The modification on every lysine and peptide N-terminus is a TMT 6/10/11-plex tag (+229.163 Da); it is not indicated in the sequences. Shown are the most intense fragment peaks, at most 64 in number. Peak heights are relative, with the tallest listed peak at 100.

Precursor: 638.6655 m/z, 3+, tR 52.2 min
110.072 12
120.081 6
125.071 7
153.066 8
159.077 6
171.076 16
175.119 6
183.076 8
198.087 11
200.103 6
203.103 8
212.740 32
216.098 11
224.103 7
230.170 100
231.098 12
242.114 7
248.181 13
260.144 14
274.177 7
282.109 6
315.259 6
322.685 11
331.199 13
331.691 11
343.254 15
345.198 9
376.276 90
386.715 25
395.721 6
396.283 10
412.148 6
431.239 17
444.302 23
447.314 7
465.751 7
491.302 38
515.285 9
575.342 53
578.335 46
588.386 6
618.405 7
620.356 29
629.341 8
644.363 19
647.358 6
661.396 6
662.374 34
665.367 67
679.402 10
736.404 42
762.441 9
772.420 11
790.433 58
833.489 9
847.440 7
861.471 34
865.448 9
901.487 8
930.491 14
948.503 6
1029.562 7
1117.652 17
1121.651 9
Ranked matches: {"LTMSQASTEASSDK": "99%"}
Mods: only the fixed ones
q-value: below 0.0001
Protein: Peptidyl arginine deiminase 2 (PADI2, F6ZCA4)
Taxon: Equus caballus
Precursor neutral mass: 1912.975 Da
Peak labels: internal AS at 159.077 | internal SQ-18 at 198.087 | internal QA at 200.103 | internal TE-28 at 203.103 | internal SQ at 216.098 | tag ion at 230.170 | internal TE at 231.098 | a1 at 315.259 | b1 at 343.254 | y1 at 376.276 | b2 at 444.302 | y2 at 491.302 | b3 at 575.342 | y3 at 578.335 | b4-18 at 644.363 | y4-18 at 647.358 | b4 at 662.374 | y4 at 665.367 | y5 at 736.404 | a5 at 762.441 | b5-18 at 772.420 | b5 at 790.433 | y6-18 at 847.440 | b6 at 861.471 | y6 at 865.448 | b7-18 at 930.491 | b7 at 948.503

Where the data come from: Sample origin: Equus caballus. Sample details: strain: Warmblood; material: gluteus medius muscle; mixed groups: myofibrillar myopathy and control horses in one TMT10 set; extract: RIPA buffer protein extract, tryptic peptides. The proteins had been digested by trypsin. The mass spectrometer used for acquisition was Q Exactive HF.